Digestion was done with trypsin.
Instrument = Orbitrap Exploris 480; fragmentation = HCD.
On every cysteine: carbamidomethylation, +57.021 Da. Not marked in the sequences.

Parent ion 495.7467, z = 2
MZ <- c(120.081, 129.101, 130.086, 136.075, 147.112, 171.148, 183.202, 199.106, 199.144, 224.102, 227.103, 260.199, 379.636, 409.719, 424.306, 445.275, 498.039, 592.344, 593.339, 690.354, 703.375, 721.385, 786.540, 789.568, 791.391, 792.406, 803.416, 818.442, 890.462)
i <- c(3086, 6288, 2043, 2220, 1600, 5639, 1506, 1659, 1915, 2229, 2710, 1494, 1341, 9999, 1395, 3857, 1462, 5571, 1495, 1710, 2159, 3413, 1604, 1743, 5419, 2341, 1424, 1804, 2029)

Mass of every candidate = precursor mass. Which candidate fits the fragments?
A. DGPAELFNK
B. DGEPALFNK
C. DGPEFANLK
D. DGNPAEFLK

(C)

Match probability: 99%
Matched peaks:
- 409.719: y7 2+
- 129.101: y1-H2O
- 592.344: y5
- 445.275: y4
- 721.385: y6
- 120.081: imm(F)
- 227.103: internal PE
- 703.375: y6-H2O
- 130.086: y1-NH3
- 818.442: y7
- 199.106: internal PE-CO
- 147.112: y1
- 260.199: y2